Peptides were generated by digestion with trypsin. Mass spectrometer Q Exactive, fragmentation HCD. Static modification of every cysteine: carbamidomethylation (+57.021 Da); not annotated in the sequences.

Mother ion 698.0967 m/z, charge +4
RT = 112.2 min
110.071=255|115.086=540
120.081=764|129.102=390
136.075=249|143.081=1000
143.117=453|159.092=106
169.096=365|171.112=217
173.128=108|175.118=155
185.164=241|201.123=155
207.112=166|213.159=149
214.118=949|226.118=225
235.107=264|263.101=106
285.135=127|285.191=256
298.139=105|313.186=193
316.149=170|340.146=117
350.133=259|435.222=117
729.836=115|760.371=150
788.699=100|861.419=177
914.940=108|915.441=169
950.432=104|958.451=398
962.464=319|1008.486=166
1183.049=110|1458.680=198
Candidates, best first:
1) AAAVLSDFVSGANKPDFHTTGVNWER | 0.90
Elemental formula: C124H185N35O39
Theoretical neutral mass: 2788.3569 Da
Explained intensity: 81%
Cleavages seen: 11 of 25
Order taken from the database: S6-V9, G11-K14, P15-H18, G21-E25
Fragment assignments: 110.071 H immonium | 115.086 a2 | 120.081 F immonium | 143.081 b2 | 143.117 internal-AV-CO | 159.092 W immonium | 171.112 internal-AV | 173.128 internal-LS-CO | 175.118 y1 | 185.164 internal-VL-CO | 201.123 internal-LS | 213.159 internal-VL | 214.118 b3 | 235.107 internal-DF-CO | 263.101 internal-DF | 285.135 internal-FH | 285.191 a4 | 298.139 internal-LSD-H2O | 313.186 b4 | 316.149 internal-LSD | 350.133 internal-SDF | 729.836 y12++ | 760.371 y6 | 788.699 y21+++ | 861.419 y7 | 914.940 y16++ | 915.441 y16++ 13C | 958.451 y17++ | 962.464 y8 | 1458.680 y12